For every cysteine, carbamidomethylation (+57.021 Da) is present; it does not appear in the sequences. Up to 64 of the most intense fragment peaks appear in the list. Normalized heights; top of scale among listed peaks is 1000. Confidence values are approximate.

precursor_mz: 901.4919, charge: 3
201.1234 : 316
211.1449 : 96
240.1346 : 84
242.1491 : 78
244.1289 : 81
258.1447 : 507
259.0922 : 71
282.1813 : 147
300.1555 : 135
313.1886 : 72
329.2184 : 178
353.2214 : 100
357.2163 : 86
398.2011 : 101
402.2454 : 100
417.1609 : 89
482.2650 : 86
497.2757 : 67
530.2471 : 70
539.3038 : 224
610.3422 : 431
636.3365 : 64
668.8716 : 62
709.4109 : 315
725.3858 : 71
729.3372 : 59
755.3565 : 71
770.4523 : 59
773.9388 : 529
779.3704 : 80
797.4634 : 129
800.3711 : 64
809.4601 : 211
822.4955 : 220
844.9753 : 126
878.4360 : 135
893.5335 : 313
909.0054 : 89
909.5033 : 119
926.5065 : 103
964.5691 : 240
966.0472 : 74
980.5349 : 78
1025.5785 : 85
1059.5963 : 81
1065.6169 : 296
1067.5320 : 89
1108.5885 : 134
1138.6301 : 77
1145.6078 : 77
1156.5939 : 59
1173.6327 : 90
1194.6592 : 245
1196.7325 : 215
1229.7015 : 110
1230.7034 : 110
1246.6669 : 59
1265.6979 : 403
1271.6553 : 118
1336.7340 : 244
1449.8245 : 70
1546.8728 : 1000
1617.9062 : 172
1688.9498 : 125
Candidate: TVGVSAEELQAAPLAAETAALVAHNIR (confidence 0.99)
Mass error: +5.2 ppm
Backbone bonds with an ion: 19 of 26
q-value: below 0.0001
Species: Frankia alni
Stretches of unproven order: T1-V2, S5-L9, N25-R27
Peak identities:
b2 201.1234
int. PL 211.1449
b3-H2O 240.1346
int. LQ 242.1491
int. GVS 244.1289
b3 258.1447
int. EE 259.0922
int. APL 282.1813
int. LQA 313.1886
a4 329.2184
int. AAPL 353.2214
b4 357.2163
y3 402.2454
int. SAEE 417.1609
int. PLAAE 482.2650
b6-H2O 497.2757
y4 539.3038
y5 610.3422
y13^2+ 668.8716
y6 709.4109
b8-H2O 755.3565
y15^2+ 773.9388
y16^2+ 809.4601
y7 822.4955
y17^2+ 844.9753
y8 893.5335
y18^2+ 909.0054
y18^2+ isotope 909.5033
y9 964.5691
y10 1065.6169
b11-H2O 1067.5320
b12 1156.5939
y23^2+ 1173.6327
y11 1194.6592
y12 1265.6979
y13 1336.7340
y14 1449.8245
y15 1546.8728
y16 1617.9062
y17 1688.9498

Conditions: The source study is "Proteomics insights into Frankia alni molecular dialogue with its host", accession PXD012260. Taxonomy: Frankia alni ACN14a. Conditions of this sample: strain: ACN14a. Peptides were produced with trypsin as the protease. Instrument of acquisition: Q Exactive.